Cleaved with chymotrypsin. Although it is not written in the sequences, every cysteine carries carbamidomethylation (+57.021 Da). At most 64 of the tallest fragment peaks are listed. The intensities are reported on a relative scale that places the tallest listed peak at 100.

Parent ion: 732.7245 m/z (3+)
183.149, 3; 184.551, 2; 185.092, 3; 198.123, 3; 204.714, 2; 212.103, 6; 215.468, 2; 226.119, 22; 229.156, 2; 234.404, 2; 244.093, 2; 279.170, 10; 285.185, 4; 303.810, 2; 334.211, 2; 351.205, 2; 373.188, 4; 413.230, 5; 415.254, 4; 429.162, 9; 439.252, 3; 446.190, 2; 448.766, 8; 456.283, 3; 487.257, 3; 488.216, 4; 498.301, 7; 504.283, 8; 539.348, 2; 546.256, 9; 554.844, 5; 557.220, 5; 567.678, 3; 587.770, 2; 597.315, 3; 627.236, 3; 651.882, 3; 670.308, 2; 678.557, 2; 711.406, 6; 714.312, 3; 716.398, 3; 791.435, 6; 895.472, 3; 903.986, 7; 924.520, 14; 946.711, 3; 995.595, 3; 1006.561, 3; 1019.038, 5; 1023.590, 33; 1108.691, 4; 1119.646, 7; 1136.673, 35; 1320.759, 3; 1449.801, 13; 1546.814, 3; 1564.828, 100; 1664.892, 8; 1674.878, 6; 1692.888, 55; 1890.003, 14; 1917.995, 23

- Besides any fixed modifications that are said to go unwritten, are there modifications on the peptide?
  None to report.

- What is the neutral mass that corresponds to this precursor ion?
  2195.152 Da, which is the difference m/z − 1.00728 multiplied by 3.

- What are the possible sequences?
  RRGNIMPVVLPSEDQPQFL
P(correct): 99%

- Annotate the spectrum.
  int PS	185.092
int QP-CO	198.123
int QP	226.119
int DQ	244.093
y2	279.170
int PQF	373.188
b7++	413.230
int PSED	429.162
y4-NH3	487.257
y4	504.283
int PSEDQ	557.220
b12-H2O++	651.882
b13-H2O++	716.398
b16++	895.472
b8	924.520
a9	995.595
b9-NH3	1006.561
b9	1023.590
b10-NH3	1119.646
b10	1136.673
b12	1320.759
b13	1449.801
b14-H2O	1546.814
b14	1564.828
a15	1664.892
b15-H2O	1674.878
b15	1692.888
a17	1890.003
b17	1917.995

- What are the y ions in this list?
  y2 and y4.

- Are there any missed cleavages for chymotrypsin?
  The chain stayed uncut after F18, which makes 1.